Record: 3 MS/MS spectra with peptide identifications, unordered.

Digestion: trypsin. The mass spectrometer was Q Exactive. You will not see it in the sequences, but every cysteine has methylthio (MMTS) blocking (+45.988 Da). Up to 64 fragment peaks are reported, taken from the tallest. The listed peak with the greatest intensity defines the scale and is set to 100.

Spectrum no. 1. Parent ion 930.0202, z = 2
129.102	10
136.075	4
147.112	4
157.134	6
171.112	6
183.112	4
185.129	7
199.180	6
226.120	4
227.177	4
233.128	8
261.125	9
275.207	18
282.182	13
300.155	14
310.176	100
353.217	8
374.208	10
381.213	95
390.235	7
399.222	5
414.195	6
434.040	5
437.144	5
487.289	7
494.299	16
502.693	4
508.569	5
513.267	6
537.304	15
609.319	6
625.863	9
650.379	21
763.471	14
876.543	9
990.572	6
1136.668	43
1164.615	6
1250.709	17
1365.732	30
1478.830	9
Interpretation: (-17.03)-QVVALDNPYILLFDKK
Estimated probability: 0.99
PTMs: cyclisation to pyroglutamate on the N-terminus
Calculated monoisotopic mass: 1858.0240 Da
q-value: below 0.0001
Precursor neutral mass: 1858.026 Da
Peak assignments: [(129.102, "y1-H2O"), (136.075, "immonium Y"), (147.112, "y1"), (157.134, "int(AL-CO)"), (171.112, "int(VA)"), (183.112, "a2"), (185.129, "int(AL)"), (199.180, "int(IL-CO)"), (227.177, "int(IL)"), (233.128, "int(PY-CO)"), (261.125, "int(PY)"), (275.207, "y2"), (282.182, "a3"), (300.155, "int(ALD)"), (310.176, "b3"), (353.217, "a4"), (374.208, "int(PYI)"), (381.213, "b4"), (390.235, "y3"), (399.222, "int(VALD)"), (414.195, "int(ALDN)"), (487.289, "int(PYIL)"), (494.299, "b5"), (537.304, "y4"), (609.319, "b6"), (625.863, "y10^2+"), (650.379, "y5"), (763.471, "y6"), (876.543, "y7"), (1136.668, "y9"), (1250.709, "y10"), (1365.732, "y11"), (1478.830, "y12")]

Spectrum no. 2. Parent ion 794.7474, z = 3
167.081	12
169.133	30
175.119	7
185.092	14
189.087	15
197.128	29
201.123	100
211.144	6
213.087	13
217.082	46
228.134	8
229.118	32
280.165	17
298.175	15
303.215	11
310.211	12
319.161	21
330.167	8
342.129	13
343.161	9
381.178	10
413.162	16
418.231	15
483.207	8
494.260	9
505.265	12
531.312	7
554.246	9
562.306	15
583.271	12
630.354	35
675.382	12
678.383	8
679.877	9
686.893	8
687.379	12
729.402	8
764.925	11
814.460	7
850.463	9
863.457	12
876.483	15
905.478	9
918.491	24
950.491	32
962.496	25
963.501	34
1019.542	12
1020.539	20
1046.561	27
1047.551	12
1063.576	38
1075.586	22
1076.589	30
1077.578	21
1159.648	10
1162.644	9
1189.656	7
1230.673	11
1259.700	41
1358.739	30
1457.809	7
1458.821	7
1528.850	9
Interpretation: DINPDEAVAVGAAIQGSVLSGDRK
Estimated probability: 0.99
PTMs: none
Calculated monoisotopic mass: 2381.2187 Da
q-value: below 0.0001
Precursor neutral mass: 2381.220 Da
Peak assignments: [(201.123, "a2"), (228.134, "int(AVG)"), (229.118, "b2"), (303.215, "y2"), (342.129, "int(PDE)"), (343.161, "b3"), (583.271, "int(PDEAVA)"), (675.382, "y6"), (679.877, "y14^2+"), (729.402, "y15^2+"), (764.925, "y16^2+"), (814.460, "y17^2+"), (918.491, "y9"), (963.501, "y20-NH3^2+"), (1020.539, "y21^2+"), (1046.561, "y10"), (1077.578, "y22^2+"), (1159.648, "y11"), (1230.673, "y12"), (1358.739, "y14"), (1457.809, "y15"), (1458.821, "y15 13C"), (1528.850, "y16")]

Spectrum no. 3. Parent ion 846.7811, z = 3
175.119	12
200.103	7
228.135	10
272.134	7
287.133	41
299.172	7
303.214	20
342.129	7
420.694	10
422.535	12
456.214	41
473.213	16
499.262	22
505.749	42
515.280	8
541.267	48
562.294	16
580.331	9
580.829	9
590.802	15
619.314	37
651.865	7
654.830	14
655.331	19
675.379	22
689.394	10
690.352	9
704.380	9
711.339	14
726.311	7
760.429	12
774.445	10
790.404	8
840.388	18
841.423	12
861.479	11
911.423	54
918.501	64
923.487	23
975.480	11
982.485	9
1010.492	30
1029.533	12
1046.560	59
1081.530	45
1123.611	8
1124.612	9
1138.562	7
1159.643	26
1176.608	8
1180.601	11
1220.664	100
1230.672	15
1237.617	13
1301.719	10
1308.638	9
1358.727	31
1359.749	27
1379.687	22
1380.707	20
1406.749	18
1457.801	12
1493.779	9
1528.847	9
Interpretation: RDINPDEAVAVGAAIQGSVLSGDRK
Estimated probability: 0.99
PTMs: none
Calculated monoisotopic mass: 2537.3198 Da
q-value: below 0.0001
Precursor neutral mass: 2537.321 Da
Peak assignments: [(200.103, "int(GAA)"), (228.135, "int(IN)"), (272.134, "b2"), (299.172, "int(IQG)"), (303.214, "y2"), (342.129, "int(PDE)"), (420.694, "b7^2+"), (456.214, "b8^2+"), (499.262, "b4"), (505.749, "b9^2+"), (541.267, "b10^2+"), (562.294, "y5"), (580.331, "y11^2+"), (580.829, "y11^2+ 13C"), (590.802, "b11^2+"), (619.314, "b12^2+"), (654.830, "b13^2+"), (655.331, "b13^2+ 13C"), (675.379, "y6"), (690.352, "b14^2+"), (711.339, "b6"), (774.445, "y7"), (840.388, "b7"), (861.479, "y8"), (911.423, "b8"), (918.501, "y9"), (923.487, "b19-H2O^2+"), (1010.492, "b9"), (1029.533, "y10-NH3"), (1046.560, "y10"), (1081.530, "b10"), (1159.643, "y11"), (1180.601, "b11"), (1230.672, "y12"), (1237.617, "b12"), (1301.719, "y13"), (1308.638, "b13"), (1358.727, "y14"), (1379.687, "b14"), (1457.801, "y15"), (1528.847, "y16")]